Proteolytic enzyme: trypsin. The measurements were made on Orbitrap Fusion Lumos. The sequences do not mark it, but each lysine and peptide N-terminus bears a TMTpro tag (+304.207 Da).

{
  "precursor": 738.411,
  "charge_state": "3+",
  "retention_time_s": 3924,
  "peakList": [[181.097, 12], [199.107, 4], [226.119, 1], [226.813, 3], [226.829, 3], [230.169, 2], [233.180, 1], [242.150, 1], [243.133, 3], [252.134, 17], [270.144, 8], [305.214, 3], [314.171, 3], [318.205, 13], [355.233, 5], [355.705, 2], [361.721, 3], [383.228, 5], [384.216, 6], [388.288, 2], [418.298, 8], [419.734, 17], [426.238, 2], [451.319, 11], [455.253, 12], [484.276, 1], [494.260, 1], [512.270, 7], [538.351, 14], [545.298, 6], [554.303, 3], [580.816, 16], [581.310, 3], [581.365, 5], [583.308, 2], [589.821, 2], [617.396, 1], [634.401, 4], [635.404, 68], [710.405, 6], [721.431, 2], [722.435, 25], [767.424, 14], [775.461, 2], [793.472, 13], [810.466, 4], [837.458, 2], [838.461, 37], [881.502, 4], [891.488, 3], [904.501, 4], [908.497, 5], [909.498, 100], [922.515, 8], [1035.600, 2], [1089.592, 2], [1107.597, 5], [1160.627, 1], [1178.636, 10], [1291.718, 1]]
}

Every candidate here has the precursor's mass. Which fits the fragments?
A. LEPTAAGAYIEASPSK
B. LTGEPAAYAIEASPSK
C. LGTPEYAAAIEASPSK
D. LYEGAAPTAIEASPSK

Candidate D. b and y ions matched: 12 for A, 13 for B, 13 for C and 18 for D.

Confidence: very likely
Matched peaks: 181.097: internal PT-H2O, 199.107: internal PT, 243.133: internal IE, 252.134: internal APT-H2O, 270.144: internal APT, 305.214: whole tag, 314.171: internal AIE, 318.205: y3++, 361.721: y4++, 383.228: internal PTAI, 418.298: b1+, 451.319: y1+, 512.270: internal PTAIE, 538.351: y2+, 581.365: b2+, 583.308: internal PTAIEA, 617.396: y3-H2O+, 635.404: y3+, 710.405: b3+, 722.435: y4+, 767.424: b4+, 775.461: y5-H2O+, 793.472: y5+, 810.466: a5+, 838.461: b5+, 881.502: a6+, 891.488: b6-H2O+, 904.501: y6-H2O+, 909.498: b6+, 922.515: y6+, 1035.600: y7+, 1089.592: b8-H2O+, 1107.597: b8+, 1160.627: b9-H2O+, 1178.636: b9+, 1291.718: b10+